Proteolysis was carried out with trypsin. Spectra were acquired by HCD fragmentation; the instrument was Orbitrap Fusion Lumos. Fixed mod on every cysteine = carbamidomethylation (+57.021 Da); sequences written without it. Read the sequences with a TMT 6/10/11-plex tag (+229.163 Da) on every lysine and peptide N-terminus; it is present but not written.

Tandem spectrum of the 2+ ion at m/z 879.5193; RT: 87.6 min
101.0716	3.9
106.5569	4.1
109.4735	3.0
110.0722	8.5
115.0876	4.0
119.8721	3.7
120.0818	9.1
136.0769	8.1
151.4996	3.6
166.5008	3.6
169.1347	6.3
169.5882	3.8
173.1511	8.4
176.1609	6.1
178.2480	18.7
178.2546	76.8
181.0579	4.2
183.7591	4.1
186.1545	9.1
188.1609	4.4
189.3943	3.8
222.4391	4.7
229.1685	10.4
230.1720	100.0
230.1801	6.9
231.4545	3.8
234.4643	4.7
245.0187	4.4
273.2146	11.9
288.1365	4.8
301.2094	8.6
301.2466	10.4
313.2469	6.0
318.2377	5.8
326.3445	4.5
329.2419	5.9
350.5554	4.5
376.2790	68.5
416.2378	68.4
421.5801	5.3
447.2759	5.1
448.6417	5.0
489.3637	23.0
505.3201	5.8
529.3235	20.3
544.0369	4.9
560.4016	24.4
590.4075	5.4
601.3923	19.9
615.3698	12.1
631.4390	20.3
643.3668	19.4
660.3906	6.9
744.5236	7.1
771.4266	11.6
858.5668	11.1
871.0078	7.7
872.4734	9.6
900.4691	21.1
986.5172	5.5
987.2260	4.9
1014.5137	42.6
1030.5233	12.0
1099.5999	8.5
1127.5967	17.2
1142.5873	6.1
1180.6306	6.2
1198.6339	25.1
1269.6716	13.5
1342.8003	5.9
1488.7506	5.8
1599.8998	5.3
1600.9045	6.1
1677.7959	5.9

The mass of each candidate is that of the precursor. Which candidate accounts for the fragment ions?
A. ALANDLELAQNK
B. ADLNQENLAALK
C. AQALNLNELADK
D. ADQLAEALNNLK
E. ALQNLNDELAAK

Answer B: ADLNQENLAALK.

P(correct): 99%
Annotated peaks: {"101.07": "Imm-Q", "230.17": "whole tag", "273.21": "a1", "301.21": "b1", "376.28": "y1", "416.24": "b2", "489.36": "y2", "529.32": "b3", "560.40": "y3", "615.37": "a4", "631.44": "y4", "643.37": "b4", "744.52": "y5", "771.43": "b5", "858.57": "y6", "871.01": "precursor-NH3(2+)", "872.47": "a6", "900.47": "b6", "986.52": "a7", "1014.51": "b7", "1099.60": "a8", "1127.60": "b8", "1180.63": "b9-H2O", "1198.63": "b9", "1269.67": "b10", "1342.80": "y10"}